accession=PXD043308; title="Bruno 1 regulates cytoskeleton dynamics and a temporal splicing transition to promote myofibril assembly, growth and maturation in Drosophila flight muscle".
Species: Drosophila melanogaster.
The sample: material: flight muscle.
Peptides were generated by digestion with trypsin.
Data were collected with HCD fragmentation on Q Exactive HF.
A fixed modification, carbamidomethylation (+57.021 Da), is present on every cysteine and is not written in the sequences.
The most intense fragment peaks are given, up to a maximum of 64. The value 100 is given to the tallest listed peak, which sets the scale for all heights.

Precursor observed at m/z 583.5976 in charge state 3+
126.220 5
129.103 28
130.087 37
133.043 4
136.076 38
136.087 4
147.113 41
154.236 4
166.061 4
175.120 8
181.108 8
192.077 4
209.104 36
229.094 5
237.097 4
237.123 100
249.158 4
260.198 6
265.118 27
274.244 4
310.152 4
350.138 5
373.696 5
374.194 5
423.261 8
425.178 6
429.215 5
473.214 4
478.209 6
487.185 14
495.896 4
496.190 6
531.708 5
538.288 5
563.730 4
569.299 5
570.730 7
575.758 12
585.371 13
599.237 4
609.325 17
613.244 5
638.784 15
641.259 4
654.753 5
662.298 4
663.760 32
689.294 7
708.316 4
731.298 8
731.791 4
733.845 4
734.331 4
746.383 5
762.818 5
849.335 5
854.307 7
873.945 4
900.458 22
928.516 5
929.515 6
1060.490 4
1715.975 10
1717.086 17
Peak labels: 147.113 is y1; 260.198 is y2; 423.261 is y3; 538.288 is y4; 609.325 is y5; 746.383 is y6; 373.696 is y6^2; 900.458 is y8; 1060.490 is y9; 638.784 is y11^2; 265.118 is b2; 473.214 is b4; 689.294 is b6; 570.730 is b10^2; 663.760 is b12^2; 129.103 is y1-H2O; 130.087 is y1-NH3; 654.753 is b12-H2O^2; 237.123 is a2; 181.108 is int(AH-CO); 209.104 is int(AH); 310.152 is int(AHT); 425.178 is int(AHTD); 478.209 is int(PGHAD); 133.043 is immonium C(cam); 136.076 is immonium Y
Match: TYAHTDCPGHADYIK
Chance of being right: 0.99
Modifications: only the fixed ones
Elemental formula: C76H109N21O25S
Precursor error: +4.9 ppm
Share of listed intensity explained: 68%
Cleavages seen: 10 of 14
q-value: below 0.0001
Protein match: Elongation factor Tu, mitochondrial (mEFTu2, Q7K3V6)
Organism: Drosophila melanogaster
Precursor neutral mass: 1747.771 Da
Residues the ladder does not order: T1-Y2, A3-H4, T5-D6, P8-G9